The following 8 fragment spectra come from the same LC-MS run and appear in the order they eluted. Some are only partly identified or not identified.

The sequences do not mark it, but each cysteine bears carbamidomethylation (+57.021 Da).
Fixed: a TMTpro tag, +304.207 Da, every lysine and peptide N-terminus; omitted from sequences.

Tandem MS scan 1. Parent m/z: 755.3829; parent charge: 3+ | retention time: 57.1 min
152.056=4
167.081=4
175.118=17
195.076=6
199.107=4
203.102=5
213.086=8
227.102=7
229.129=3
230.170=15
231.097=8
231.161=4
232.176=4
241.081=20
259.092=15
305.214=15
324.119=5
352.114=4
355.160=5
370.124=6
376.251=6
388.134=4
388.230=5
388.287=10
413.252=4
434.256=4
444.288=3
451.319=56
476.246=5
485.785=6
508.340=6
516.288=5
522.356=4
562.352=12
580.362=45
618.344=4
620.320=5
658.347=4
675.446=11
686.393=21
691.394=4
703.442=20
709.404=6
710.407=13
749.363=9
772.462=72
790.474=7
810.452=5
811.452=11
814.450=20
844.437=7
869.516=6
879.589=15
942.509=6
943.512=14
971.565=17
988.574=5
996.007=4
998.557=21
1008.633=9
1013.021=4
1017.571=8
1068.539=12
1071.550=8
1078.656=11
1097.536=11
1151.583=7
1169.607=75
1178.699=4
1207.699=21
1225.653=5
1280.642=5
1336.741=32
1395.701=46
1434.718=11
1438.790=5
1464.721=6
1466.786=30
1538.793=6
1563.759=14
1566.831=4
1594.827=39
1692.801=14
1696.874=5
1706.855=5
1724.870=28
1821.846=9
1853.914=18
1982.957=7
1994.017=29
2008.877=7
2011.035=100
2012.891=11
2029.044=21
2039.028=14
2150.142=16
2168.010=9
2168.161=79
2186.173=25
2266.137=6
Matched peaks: 175.118 y1 +R; 388.230 y4 +AAA; 516.288 y5 +Q; 686.393 y7 +GL; 814.450 y8 +Q; 942.509 y9 +Q; 1071.550 y10 +E; 231.161 b1²⁺ +R; 703.442 b3 +LE; 229.129 y2-NH3; 1151.583 y11-NH3; 772.462 b4-H3PO4; 869.516 b5-H3PO4; 998.557 b6-H3PO4; 675.446 a3; 305.214 intact tag
Best candidate: RLES(+79.97)PEPEQQGLQAAAR, probability 0.99
Chemical formula: C86[13C]7H156N27[15N]2O34P
Cleavages seen: 9 of 16
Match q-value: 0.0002

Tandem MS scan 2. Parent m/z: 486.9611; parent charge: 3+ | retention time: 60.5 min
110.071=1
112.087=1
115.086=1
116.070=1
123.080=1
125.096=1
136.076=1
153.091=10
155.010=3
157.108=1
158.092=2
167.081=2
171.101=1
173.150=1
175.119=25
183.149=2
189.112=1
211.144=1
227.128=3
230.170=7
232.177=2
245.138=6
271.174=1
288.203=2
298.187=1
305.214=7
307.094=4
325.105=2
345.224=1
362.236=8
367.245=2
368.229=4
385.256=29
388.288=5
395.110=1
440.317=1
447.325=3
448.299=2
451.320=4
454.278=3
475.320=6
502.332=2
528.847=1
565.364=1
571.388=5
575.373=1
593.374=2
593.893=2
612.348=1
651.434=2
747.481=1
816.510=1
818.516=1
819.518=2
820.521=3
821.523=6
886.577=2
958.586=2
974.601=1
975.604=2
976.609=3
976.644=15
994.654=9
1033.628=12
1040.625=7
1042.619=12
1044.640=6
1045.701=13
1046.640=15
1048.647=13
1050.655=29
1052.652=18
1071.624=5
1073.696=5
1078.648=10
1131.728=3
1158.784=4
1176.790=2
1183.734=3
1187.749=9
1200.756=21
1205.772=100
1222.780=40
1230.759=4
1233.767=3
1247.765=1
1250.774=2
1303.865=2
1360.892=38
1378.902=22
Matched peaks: 175.119 y1 +R; 288.203 y2 +L; 385.256 y3 +P; 362.236 b1 +G; 475.320 b2 +I; 157.108 y1-H2O; 158.092 y1-NH3; 271.174 y2-NH3; 367.245 y3-H2O; 368.229 y3-NH3; 454.278 y4-H3PO4; 886.577 y5-H3PO4; 976.644 b4-H3PO4; 1073.696 b5-H3PO4; 593.893 b6-H3PO4²⁺; 447.325 a2; 112.087 R-NH3 immonium; 305.214 intact tag
Best candidate: GIKS(+79.97)PLR, probability 0.99
Chemical formula: C50[13C]14H114N13[15N]4O18P
Cleavages seen: 5 of 6
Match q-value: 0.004

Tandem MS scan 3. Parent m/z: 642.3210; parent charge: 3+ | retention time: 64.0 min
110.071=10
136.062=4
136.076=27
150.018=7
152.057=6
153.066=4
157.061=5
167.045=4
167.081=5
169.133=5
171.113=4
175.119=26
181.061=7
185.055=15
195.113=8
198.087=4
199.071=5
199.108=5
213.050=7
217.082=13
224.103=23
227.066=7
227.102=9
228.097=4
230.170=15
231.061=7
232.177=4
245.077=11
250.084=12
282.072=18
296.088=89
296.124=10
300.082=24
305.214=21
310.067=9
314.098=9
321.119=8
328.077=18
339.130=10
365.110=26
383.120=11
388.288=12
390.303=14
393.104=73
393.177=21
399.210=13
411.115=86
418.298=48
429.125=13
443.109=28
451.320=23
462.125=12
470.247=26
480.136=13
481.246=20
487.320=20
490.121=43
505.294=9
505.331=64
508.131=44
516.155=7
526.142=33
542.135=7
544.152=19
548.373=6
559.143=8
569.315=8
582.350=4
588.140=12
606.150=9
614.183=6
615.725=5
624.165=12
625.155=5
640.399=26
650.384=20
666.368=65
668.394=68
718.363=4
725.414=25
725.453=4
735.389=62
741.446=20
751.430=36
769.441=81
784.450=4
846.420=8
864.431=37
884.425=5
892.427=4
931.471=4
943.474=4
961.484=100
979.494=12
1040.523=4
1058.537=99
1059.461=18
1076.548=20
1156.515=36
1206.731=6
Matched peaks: 175.119 y1 +R; 399.210 y3 +SH; 470.247 y4 +A; 569.315 y5 +V; 666.368 y6 +P; 1059.461 y9 +PES(+79.97); 1156.515 y10 +P; 418.298 b1 +I; 505.331 b2 +S; 668.394 b3 +Y; 769.441 b4 +T; 735.389 y7-H3PO4; 864.431 y8-H3PO4; 961.484 y9-H3PO4; 481.246 y9-H3PO4²⁺; 1058.537 y10-H3PO4; 487.320 b2-H2O; 650.384 b3-H2O; 751.430 b4-H2O; 390.303 a1; 640.399 a3; 741.446 a4; 171.113 internal VA; 195.113 internal PP; 199.108 internal TP; 227.102 internal PE; 110.071 H immonium; 136.076 Y immonium; 305.214 intact tag
Best candidate: ISYTPPES(+79.97)PVASHR, probability 0.99
Chemical formula: C76[13C]7H131N20[15N]2O28P
Cleavages seen: 10 of 13
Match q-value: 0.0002

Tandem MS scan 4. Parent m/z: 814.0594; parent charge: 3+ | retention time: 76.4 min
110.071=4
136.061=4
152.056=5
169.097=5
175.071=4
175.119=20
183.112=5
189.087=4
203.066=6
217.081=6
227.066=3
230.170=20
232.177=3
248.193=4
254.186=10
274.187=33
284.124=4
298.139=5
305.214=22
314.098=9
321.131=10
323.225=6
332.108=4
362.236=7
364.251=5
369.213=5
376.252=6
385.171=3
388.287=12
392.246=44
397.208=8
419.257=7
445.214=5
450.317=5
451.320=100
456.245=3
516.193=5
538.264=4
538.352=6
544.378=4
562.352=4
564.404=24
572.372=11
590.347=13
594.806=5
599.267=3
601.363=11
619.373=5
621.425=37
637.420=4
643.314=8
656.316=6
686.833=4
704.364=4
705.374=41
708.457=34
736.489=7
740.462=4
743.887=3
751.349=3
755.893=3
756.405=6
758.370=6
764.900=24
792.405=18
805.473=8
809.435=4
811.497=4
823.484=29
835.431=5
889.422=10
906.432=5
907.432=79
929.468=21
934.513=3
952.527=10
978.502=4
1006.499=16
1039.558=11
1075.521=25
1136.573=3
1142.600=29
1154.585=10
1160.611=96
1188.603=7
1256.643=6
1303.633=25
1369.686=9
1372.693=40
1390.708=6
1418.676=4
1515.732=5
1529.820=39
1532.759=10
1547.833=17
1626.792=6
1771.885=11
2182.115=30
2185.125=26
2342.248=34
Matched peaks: 451.320 y1 +K; 564.404 y2 +L; 621.425 y3 +G; 708.457 y4 +S; 823.484 y5 +D; 952.527 y6 +E; 1039.558 y7 +S; 1154.585 y8 +D; 392.246 b1 +S; 590.347 b3 +PT; 705.374 b4 +D; 792.405 b5 +S; 907.432 b6 +D; 1006.499 b7 +V; 805.473 y5-H2O; 934.513 y6-H2O; 1136.573 y8-H2O; 1515.732 y11-H2O; 758.370 y11-H2O²⁺; 889.422 b6-H2O; 1075.521 b8-H3PO4; 1188.603 b9-H3PO4; 1303.633 b10-H3PO4; 364.251 a1; 562.352 a3; 978.502 a7; 175.071 internal DS-CO; 189.087 internal TD-CO; 203.066 internal DS; 217.081 internal TD; 314.098 internal DSE-H2O; 332.108 internal DSE; 516.193 internal PTDSD; 305.214 intact tag
Best candidate: SPTDSDVS(+79.97)LDSEDSGLK, probability 0.99
Chemical formula: C86[13C]14H165N20[15N]4O43P
Cleavages seen: 14 of 16
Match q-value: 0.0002

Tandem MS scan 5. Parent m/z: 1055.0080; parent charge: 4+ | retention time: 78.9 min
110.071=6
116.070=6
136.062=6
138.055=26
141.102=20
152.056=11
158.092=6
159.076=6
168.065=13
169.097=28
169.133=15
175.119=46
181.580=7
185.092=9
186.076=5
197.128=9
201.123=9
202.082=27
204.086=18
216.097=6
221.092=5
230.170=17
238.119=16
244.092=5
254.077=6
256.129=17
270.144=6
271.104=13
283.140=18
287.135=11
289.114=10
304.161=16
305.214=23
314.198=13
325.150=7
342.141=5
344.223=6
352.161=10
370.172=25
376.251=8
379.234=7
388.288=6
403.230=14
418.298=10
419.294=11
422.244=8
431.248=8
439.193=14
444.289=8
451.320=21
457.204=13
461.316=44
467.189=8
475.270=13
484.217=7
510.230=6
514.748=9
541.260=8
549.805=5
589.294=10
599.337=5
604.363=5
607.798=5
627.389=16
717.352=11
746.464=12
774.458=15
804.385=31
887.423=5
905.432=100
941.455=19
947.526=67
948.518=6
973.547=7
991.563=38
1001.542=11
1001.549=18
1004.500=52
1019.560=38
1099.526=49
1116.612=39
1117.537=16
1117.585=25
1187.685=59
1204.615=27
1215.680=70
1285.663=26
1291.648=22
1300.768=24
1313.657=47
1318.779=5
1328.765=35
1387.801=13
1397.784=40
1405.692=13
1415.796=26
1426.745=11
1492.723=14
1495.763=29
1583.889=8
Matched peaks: 175.119 y1 +R; 304.161 y2 +E; 403.230 y3 +V; 589.294 y5 +DA; 717.352 y6 +Q; 804.385 y7 +S; 905.432 y8 +T; 1004.500 y9 +V; 1117.585 y10 +L; 1204.615 y11 +S; 1291.648 y12 +S; 1405.692 y13 +N; 1492.723 y14 +S; 461.316 b1 +R; 1117.537 b7; 607.798 b8²⁺ +P; 1313.657 b9 +V; 1426.745 b10 +I; 158.092 y1-NH3; 287.135 y2-NH3; 887.423 y8-H2O; 627.389 b3-H3PO4; 314.198 b3-H3PO4²⁺; 774.458 b4-H3PO4; 941.455 b5-H2O; 431.248 b5-H3PO4²⁺; 948.518 b6-H3PO4; 514.748 b6-H2O²⁺; 1019.560 b7-H3PO4; 1099.526 b7-H2O; 1116.612 b8-H3PO4; 1215.680 b9-H3PO4; 1328.765 b10-H3PO4; 1415.796 b11-H3PO4; 1495.763 b11-H2O; 1583.889 b13-H3PO4; 1285.663 a9; 141.102 internal AP-CO; 159.076 internal SA; 169.097 internal AP; 169.133 internal PV-CO; 185.092 internal SP; 197.128 internal PV; 201.123 internal IS; 202.082 internal SN; 216.097 internal SQ; 238.119 internal SAP-H2O; 244.092 internal QD; 256.129 internal SAP; 271.104 internal SNS-H2O; 283.140 internal PAN; 289.114 internal SNS; 370.172 internal PASN; 457.204 internal PASNS; 484.217 internal PANSN; 305.214 intact tag
Best candidate: RPS(+79.97)FSSAPVISPASNSAPANSNSNSNSSLVTSQDAVER, probability 0.98
Chemical formula: C165[13C]7H280N51[15N]2O68P
Cleavages seen: 18 of 37
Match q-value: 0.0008

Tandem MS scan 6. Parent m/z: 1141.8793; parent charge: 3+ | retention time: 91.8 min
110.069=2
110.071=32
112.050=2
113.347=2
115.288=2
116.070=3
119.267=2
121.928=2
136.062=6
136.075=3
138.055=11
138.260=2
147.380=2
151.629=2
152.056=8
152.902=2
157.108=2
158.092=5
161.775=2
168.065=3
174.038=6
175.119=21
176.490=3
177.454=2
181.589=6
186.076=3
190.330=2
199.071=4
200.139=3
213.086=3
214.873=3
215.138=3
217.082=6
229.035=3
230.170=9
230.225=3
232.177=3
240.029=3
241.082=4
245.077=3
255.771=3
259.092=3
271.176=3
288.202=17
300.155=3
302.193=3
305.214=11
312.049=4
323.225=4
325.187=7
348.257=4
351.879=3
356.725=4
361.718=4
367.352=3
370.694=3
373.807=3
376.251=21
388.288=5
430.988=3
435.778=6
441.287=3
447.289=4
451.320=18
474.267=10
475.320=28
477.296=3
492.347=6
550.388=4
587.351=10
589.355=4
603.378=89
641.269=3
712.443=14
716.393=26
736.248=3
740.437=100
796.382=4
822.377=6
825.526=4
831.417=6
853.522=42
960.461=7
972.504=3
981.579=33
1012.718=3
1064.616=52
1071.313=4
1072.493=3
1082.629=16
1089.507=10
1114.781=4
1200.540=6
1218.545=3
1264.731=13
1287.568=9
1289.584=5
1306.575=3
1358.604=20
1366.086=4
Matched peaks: 175.119 y1 +R; 288.202 y2 +L; 474.267 y4 +GE; 587.351 y5 +L; 716.393 y6 +E; 831.417 y7 +D; 960.461 y8 +E; 1089.507 y9 +E; 1218.545 y10 +E; 376.251 b1 +A; 475.320 b2 +V; 603.378 b3 +Q; 740.437 b4 +H; 853.522 b5 +L; 981.579 b6 +Q; 1082.629 b7 +T; 157.108 y1-H2O; 158.092 y1-NH3; 271.176 y2-NH3; 1200.540 y10-H2O; 1287.568 y11-H3PO4; 1358.604 y12-H3PO4; 361.718 b4-H2O²⁺; 1064.616 b7-H2O; 589.355 b8-H2O²⁺; 1264.731 b9-H2O; 348.257 a1; 712.443 a4; 825.526 a5; 199.071 internal SE-H2O; 215.138 internal TI; 217.082 internal SE; 241.082 internal EE-H2O; 245.077 internal ED; 259.092 internal EE; 300.155 internal ELG; 110.071 H immonium; 305.214 intact tag
Best candidate: AVQHLQTISNLSENQAS(+79.97)EEEDELGELR, probability 0.98
Chemical formula: C133[13C]7H229N38[15N]2O57P
Cleavages seen: 16 of 26

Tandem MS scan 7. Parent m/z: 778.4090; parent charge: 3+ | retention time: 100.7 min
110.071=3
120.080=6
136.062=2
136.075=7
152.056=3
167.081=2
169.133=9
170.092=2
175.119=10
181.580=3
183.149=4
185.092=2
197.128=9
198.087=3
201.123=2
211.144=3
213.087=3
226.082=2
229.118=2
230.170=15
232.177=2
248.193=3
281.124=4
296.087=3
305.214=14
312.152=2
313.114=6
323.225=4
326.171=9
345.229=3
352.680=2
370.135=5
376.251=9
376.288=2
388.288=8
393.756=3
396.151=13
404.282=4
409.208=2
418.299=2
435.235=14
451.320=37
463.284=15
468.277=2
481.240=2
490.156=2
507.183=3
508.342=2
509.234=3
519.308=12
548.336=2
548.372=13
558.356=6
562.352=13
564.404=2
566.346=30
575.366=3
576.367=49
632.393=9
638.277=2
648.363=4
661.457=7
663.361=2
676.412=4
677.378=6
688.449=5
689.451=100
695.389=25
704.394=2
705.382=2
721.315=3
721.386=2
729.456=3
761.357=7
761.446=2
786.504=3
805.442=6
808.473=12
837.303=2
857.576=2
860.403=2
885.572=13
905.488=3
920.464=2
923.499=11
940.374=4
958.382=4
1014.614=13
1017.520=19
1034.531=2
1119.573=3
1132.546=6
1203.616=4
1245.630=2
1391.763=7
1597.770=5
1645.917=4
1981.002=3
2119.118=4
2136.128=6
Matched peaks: 451.320 y1 +K; 566.346 y2 +D; 695.389 y3 +E; 808.473 y4 +L; 923.499 y5 +D; 376.251 b1 +A; 463.284 b2 +S; 576.367 b3 +L; 689.451 b4 +L; 786.504 b5 +P; 885.572 b6 +V; 1014.614 b7 +E; 548.336 y2-H2O; 677.378 y3-H2O; 905.488 y5-H2O; 1034.531 y6-NH3; 558.356 b3-H2O; 548.372 a3; 661.457 a4; 857.576 a6; 169.133 internal PV-CO; 183.149 internal LP-CO; 197.128 internal PV; 201.123 internal SL; 211.144 internal LP; 229.118 internal VE; 326.171 internal PVE; 305.214 intact tag
Best candidate: ASLLPVETS(+79.97)QDLEDK, probability 0.65 or ASLLPVET(+79.97)SQDLEDK, probability 0.30

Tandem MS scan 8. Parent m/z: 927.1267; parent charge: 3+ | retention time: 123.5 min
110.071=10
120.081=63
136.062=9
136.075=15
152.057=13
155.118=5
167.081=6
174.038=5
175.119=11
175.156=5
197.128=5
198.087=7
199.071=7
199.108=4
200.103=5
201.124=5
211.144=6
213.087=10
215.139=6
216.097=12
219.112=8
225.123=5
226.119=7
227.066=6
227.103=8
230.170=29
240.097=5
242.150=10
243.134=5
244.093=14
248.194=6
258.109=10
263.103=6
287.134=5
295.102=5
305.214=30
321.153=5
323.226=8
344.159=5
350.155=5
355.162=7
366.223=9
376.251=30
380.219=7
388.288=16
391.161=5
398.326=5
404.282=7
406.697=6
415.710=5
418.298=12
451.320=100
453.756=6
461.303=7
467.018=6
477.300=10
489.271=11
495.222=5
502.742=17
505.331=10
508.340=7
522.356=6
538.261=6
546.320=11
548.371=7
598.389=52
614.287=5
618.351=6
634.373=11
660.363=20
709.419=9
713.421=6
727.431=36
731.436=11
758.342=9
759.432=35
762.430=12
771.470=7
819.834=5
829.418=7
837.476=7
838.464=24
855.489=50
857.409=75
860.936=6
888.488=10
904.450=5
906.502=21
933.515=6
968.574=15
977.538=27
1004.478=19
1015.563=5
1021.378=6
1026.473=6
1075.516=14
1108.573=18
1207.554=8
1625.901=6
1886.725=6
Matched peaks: 451.320 y1 +K; 598.389 y2 +F; 727.431 y3 +E; 855.489 y4 +Q; 968.574 y5 +I; 376.251 b1 +A; 477.300 b2 +T; 758.342 b4 +S(+79.97)N; 857.409 b5 +V; 1004.478 b6 +F; 1075.516 b7 +A; 709.419 y3-H2O; 837.476 y4-H2O; 838.464 y4-NH3; 546.320 b3-H3PO4; 660.363 b4-H3PO4; 759.432 b5-H3PO4; 906.502 b6-H3PO4; 977.538 b7-H3PO4; 1108.573 b8-H3PO4; 829.418 a5; 198.087 internal QS-H2O; 216.097 internal QS; 219.112 internal FA; 240.097 internal QE-H2O; 242.150 internal QI; 244.093 internal DQ; 258.109 internal QE; 263.103 internal FD; 344.159 internal QSQ; 350.155 internal FAM; 391.161 internal FDQ; 120.081 F immonium; 305.214 intact tag
Best candidate: ATS(+79.97)NVFAMFDQSQIQEFK, probability 0.98
Chemical formula: C109[13C]14H190N25[15N]4O39PS
Cleavages seen: 11 of 17
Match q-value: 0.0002

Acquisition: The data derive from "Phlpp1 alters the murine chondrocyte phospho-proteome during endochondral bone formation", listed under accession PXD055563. Species: Mus musculus. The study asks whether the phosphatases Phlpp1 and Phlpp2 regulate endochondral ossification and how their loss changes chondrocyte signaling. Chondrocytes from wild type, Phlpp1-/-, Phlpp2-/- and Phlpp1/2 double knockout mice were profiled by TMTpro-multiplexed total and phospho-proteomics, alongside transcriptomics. Peptides were produced with trypsin as the protease. Spectra were acquired on Orbitrap Fusion Lumos.